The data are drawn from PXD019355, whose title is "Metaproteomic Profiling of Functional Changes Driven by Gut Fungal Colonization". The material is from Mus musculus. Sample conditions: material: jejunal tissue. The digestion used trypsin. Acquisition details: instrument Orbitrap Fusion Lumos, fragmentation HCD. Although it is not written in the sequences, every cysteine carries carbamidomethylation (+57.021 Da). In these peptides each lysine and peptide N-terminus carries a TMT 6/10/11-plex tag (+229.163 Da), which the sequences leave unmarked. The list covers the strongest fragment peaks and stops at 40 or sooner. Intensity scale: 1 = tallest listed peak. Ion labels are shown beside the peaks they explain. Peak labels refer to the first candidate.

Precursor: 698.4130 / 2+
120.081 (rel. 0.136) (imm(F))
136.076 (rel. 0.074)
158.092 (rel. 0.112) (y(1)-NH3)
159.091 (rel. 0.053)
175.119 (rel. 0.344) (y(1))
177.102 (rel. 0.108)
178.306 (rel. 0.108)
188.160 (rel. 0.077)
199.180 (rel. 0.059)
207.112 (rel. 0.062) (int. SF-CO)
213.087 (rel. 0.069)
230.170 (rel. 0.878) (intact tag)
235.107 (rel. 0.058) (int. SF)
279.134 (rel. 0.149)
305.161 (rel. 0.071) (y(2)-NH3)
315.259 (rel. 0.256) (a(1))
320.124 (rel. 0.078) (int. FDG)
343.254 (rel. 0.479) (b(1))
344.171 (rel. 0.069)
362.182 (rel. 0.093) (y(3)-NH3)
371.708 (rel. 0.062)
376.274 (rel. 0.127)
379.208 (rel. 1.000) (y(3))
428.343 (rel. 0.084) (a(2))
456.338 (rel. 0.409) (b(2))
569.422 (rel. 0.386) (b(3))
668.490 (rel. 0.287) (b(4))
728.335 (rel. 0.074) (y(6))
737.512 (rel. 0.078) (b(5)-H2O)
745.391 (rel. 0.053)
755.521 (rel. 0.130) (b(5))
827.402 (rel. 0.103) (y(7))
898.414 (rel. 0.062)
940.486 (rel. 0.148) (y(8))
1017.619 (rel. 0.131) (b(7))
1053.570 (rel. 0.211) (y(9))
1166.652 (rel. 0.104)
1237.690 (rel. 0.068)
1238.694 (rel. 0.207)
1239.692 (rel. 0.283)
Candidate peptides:
  LLLVSFDGFR (0.99)
Modifications: only the fixed ones
Theoretical neutral mass: 1394.8125 Da
Error: -0.7 ppm
Share of listed intensity explained: 76%
Backbone bonds with an ion: 7 of 9
Precursor neutral mass: 1394.811 Da
Residues whose order the peaks leave open: F6-D7, G8-F9